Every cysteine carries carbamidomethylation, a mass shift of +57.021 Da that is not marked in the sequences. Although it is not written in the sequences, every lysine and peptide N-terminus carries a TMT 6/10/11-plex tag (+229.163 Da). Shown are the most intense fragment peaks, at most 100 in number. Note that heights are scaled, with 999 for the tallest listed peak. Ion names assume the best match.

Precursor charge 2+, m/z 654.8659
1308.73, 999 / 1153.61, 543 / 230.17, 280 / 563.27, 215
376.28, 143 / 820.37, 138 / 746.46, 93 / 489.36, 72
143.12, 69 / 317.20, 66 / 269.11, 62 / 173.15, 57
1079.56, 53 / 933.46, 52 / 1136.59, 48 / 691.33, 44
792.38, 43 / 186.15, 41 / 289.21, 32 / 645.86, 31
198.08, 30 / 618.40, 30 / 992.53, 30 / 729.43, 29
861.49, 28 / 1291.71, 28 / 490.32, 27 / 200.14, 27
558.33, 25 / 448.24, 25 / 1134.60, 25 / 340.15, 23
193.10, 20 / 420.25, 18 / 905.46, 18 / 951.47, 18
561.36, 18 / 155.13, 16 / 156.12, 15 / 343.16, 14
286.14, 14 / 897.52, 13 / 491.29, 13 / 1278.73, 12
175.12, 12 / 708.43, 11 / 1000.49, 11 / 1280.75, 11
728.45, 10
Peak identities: y1 +K at 376.28; y2 +I at 489.36; y3 +E at 618.40; y4 +Q at 746.46; y5 +D at 861.49; y6 +M at 992.53; b1 +S at 317.20; b2 +M at 448.24; b3 +D at 563.27; b4 +Q at 691.33; b5 +E at 820.37; b6 +I at 933.46; y4-H2O at 728.45; y4-NH3 at 729.43; a1 at 289.21; a2 at 420.25; a5 at 792.38; a6 at 905.46; prec-H2O²⁺ at 645.86; prec at 1308.73; tag ion at 230.17
Plausible peptides:
1. SMDQEIK, 99%
Intensity explained: 66%
Bonds covered: 6 of 6
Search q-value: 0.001
Protein: Succinate dehydrogenase flavoprotein subunit (sdhA, Q0K8F9)
Position in protein: 297-303

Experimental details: The sample material stems from Cupriavidus necator H16. Enzyme: trypsin. Source instrument: Q Exactive. These are deconvoluted peaks, so an ion of higher charge, the precursor included, can appear at its 1+ m/z.